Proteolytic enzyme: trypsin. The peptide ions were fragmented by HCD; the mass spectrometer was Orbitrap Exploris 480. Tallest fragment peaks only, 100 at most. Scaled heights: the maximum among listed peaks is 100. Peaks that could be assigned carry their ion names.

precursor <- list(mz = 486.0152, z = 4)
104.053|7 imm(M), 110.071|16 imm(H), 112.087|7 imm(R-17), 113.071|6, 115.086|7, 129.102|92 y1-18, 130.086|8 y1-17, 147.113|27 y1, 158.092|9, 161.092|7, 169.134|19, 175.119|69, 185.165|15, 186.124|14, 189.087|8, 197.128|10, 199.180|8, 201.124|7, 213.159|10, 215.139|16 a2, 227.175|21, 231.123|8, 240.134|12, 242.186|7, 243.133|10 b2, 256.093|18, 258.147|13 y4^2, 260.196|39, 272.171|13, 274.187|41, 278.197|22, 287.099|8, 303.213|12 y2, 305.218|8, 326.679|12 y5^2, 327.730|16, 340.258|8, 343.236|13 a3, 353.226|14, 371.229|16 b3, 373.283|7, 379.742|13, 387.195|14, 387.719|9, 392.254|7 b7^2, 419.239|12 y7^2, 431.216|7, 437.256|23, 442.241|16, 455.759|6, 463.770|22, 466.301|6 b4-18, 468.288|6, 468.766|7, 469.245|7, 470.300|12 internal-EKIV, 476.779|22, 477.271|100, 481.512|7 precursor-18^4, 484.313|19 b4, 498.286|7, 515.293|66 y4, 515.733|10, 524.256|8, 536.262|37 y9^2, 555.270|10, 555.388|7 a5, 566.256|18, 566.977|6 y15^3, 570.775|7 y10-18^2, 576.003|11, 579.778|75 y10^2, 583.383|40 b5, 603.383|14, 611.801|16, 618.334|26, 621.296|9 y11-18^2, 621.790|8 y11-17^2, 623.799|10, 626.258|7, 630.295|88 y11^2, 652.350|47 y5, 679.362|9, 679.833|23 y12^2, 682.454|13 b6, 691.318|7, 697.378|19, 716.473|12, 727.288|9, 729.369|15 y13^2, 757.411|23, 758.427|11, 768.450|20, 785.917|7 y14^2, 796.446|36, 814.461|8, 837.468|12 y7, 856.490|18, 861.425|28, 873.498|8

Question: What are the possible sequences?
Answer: LEKIVVTSCMGKHPDRK, probability 99%

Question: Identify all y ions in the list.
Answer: y1, y2, y4, y5, y7, y9, y10, y11, y12, y13, y14 and y15.

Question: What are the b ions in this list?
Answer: b2, b3, b4, b5, b6 and b7.

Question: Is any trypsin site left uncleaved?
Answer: 3, on the C-terminal side of K3, K12 and R16.

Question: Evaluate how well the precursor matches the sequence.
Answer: The theoretical m/z is 486.0157, which gives an error of -1.0 ppm.